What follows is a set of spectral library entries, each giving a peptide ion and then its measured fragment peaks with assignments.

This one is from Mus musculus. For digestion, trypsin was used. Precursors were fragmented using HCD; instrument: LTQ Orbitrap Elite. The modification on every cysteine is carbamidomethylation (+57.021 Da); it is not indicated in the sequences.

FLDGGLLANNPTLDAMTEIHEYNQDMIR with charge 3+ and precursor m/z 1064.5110
(120.080 47) = imm(F)
(129.102 18)
(136.075 21) = imm(Y)
(175.118 28) = y1
(178.288 65)
(193.097 13)
(221.091 18)
(228.134 21) = int GGL
(230.077 20) = int DGG
(233.165 43) = a2
(261.158 15) = b2
(292.129 23)
(315.166 13)
(329.220 14)
(343.160 35) = int LDGG
(419.242 22) = y3
(427.220 13)
(456.245 16)
(462.231 14) = a5
(490.227 20) = b5
(558.289 18)
(575.316 29) = a6
(585.304 13) = b6-H2O
(603.305 22) = b6
(776.367 13) = y6
(876.411 18)
(933.406 22) = y15++
(939.425 28) = y7
(950.451 12)
(990.478 20)
(1039.458 12)
(1039.984 15)
(1055.548 14)
(1058.854 16)
(1068.468 26) = y8
(1069.491 15)
(1080.512 14)
(1088.994 100) = y18++
(1101.557 14)
(1137.510 12) = y19-NH3++
(1146.024 33) = y19++
(1147.002 24)
(1160.599 14)
(1176.620 13)
(1194.540 18) = y20-NH3++
(1195.078 16)
(1203.044 33) = y20++
(1205.530 65) = y9
(1230.048 18) = y21-NH3++
(1232.630 21)
(1238.568 68) = y21++
(1295.090 27) = y22++
(1295.604 54)
(1318.611 32) = y10
(1331.675 15)
(1335.692 12)
(1352.649 17)
(1381.192 12)
(1447.648 18) = y11
(1466.704 14)
(1467.188 12)
(1548.697 20) = y12
(1679.750 22) = y13
(1866.797 15)
Posterior probability: 99%

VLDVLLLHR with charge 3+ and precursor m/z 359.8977
(120.081 5)
(127.087 2)
(129.102 1)
(133.086 1)
(142.086 2)
(147.113 1)
(156.593 2) = y2++
(157.134 1)
(158.093 2) = y1-NH3
(169.097 2)
(175.119 34) = y1
(183.113 5)
(185.165 70) = a2
(187.108 75) = int DV-CO
(199.181 11) = int LL-CO
(201.124 9) = int LD-CO
(213.135 4) = y3++
(213.160 19) = b2
(215.103 36) = int DV
(217.135 4)
(219.149 17)
(227.176 6) = int LL
(229.119 22) = int LD
(233.165 3)
(245.130 2)
(247.144 10)
(251.151 3) = int LH
(252.146 4)
(261.160 2) = y4-NH3++
(269.677 7) = y4++
(277.141 2)
(282.182 2)
(283.166 2)
(294.168 3) = y2-H2O
(295.152 7) = y2-NH3
(300.192 2) = a3
(310.177 1) = b3-H2O
(312.178 31) = y2
(326.219 19) = y5++
(328.187 46) = b3
(342.203 2)
(364.235 2) = int LLH
(375.754 9) = y6++
(390.226 1)
(395.266 1)
(396.251 2)
(399.260 3) = a4
(408.236 4) = y3-NH3
(413.276 3)
(425.262 77) = y3
(427.259 4) = b4
(433.267 11) = y7++
(441.271 10) = int LDVL
(489.809 6) = y8++
(521.321 4) = y4-NH3
(538.347 100) = y4
(548.331 1)
(554.355 3)
(634.405 4) = y5-NH3
(651.430 90) = y5
(661.414 2)
(750.498 18) = y6
(760.484 2)
(865.525 17) = y7
Posterior probability: 99%

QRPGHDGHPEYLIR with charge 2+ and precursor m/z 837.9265
(129.093 6)
(129.102 62)
(130.086 8)
(147.112 13)
(169.060 7)
(175.119 40) = y1
(178.275 25)
(178.295 45)
(185.162 6)
(186.124 5)
(187.071 24)
(199.110 5)
(199.180 23) = int LI-CO
(215.137 7)
(227.103 7) = int PE
(227.176 8) = int LI
(240.134 16)
(268.138 22) = b2-NH3
(275.206 7)
(285.166 19) = b2
(286.139 36)
(288.202 6) = y2
(315.859 5)
(355.162 9)
(483.257 8)
(515.768 8)
(556.256 9) = b10++
(564.348 13) = y4
(629.275 8) = b11-NH3++
(637.785 9) = b11++
(638.306 11)
(659.880 7)
(676.370 8) = y5-NH3
(685.336 7)
(691.325 38) = b6
(692.343 8)
(694.330 10) = b12++
(694.857 13)
(695.848 17) = y12++
(727.388 8)
(751.356 7)
(760.369 13)
(790.439 18) = y6
(799.401 8)
(808.393 12)
(817.386 13)
(820.402 10)
(820.905 18)
(821.389 13)
(828.422 25)
(828.919 65) = precursor-H2O++
(829.416 100) = precursor-NH3++
(885.398 15) = b8
(984.523 50) = y8
(1029.514 22)
(1030.517 35)
(1060.512 15)
(1099.556 9) = y9
(1117.559 9)
(1173.599 14)
(1174.579 23)
(1275.622 29) = y11-H2O
(1360.639 14)
(1390.682 29) = y12
Posterior probability: 99%

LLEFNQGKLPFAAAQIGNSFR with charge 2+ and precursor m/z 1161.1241
(129.010 4)
(129.066 5)
(129.102 10)
(175.118 8) = y1
(178.275 10)
(178.295 14)
(199.180 5) = a2
(227.175 9) = b2
(269.124 5)
(342.156 13)
(356.218 7) = b3
(455.241 5)
(512.264 4)
(580.283 7) = y5
(597.354 5)
(617.320 4) = b5
(625.343 6)
(693.372 6) = y6
(696.384 10) = y13++
(745.383 8) = b6
(792.434 5)
(794.436 5)
(809.471 4)
(821.423 4) = y7
(892.463 10) = y8
(913.467 4) = b8-NH3
(923.507 4)
(930.501 7) = b8
(963.498 10) = y9
(983.517 8) = y18++
(984.005 5)
(1015.587 5) = a9
(1025.578 8) = b9-H2O
(1026.568 6) = b9-NH3
(1032.518 6)
(1034.532 7) = y10
(1043.581 25) = b9
(1048.032 5) = y19++
(1048.555 4)
(1059.071 4)
(1088.063 4)
(1097.062 4)
(1104.584 3) = y20++
(1118.579 6)
(1139.561 3)
(1143.573 4)
(1144.090 4)
(1144.553 3)
(1151.606 7)
(1152.101 12) = precursor-H2O++
(1171.584 5)
(1181.594 4) = y11
(1261.630 5) = y12-NH3
(1278.652 100) = y12
(1284.643 5)
(1391.732 31) = y13
(1509.725 3)
(1511.775 6)
(1519.831 7) = y14
(1576.844 16) = y15
(1696.876 4)
(1704.905 5) = y16
(1705.880 4)
(1866.012 4)
Posterior probability: 99%

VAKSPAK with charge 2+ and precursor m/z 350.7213
(120.080 8)
(128.033 2)
(129.102 90) = y1-H2O
(129.113 5)
(130.077 4)
(130.086 40) = y1-NH3
(134.966 5)
(143.106 3)
(143.118 30) = a2
(144.374 2)
(147.112 100) = y1
(149.023 5)
(155.394 3)
(169.098 3) = int PA
(171.112 15) = b2
(171.336 3)
(175.118 9)
(177.102 56)
(178.280 9)
(185.091 4) = int SP
(186.124 5)
(187.108 3)
(200.139 8) = y2-H2O
(201.505 3)
(205.096 8)
(218.150 5) = y2
(225.097 6)
(229.368 3)
(242.152 3) = b5++
(244.165 5)
(251.036 4)
(257.155 8) = y5-NH3++
(263.670 5)
(265.668 11) = y5++
(287.176 3)
(294.180 10)
(297.158 4)
(297.629 3)
(301.187 22) = y6++
(311.592 3)
(315.202 33) = y3
(316.164 8)
(328.706 3)
(338.666 3)
(342.360 3)
(370.907 3)
(384.222 8) = y4-H2O
(386.241 6) = b4
(402.234 40) = y4
(432.219 3)
(483.258 4)
(508.222 8)
(512.318 7) = y5-H2O
(530.329 38) = y5
(568.254 3)
(583.356 5) = y6-H2O
(601.366 61) = y6
Posterior probability: 99%